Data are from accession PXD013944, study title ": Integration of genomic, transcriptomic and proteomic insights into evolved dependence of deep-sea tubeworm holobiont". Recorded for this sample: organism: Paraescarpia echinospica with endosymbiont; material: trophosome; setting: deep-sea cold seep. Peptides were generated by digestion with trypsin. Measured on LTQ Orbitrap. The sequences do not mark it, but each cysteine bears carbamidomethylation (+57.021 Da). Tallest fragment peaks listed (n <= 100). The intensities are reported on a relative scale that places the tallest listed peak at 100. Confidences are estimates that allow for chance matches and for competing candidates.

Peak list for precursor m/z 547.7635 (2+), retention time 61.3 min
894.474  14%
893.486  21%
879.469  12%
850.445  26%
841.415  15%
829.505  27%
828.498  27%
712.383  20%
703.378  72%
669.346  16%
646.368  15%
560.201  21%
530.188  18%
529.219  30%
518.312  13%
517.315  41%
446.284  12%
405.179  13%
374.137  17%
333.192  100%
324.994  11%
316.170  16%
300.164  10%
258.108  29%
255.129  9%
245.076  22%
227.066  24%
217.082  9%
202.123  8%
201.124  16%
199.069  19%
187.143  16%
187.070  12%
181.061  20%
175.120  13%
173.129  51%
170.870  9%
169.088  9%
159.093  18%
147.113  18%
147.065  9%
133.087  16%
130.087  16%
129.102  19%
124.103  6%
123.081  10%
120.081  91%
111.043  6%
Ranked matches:
1) EDFGEAIWK, probability 0.99
Mods: none | Calculated monoisotopic mass: 1093.5080 Da | Precursor mass error: +4.0 ppm | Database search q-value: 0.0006 | Observed mass: 1093.512 Da | Order taken from the database: E1-D2, G4-E5
Fragment annotation:
  333.192 y2
  120.081 Imm-F
  703.378 y6
  517.315 y4
  258.108 internal GEA
  850.445 y7
  227.066 b2-H2O
  245.076 b2
  560.201 b5-H2O
  129.102 y1-H2O
  147.113 y1
  159.093 Imm-W
  374.137 b3-H2O
  130.087 y1-NH3
  316.170 y2-NH3
  405.179 internal FGEA
  446.284 y3
  187.070 internal GE
  217.082 a2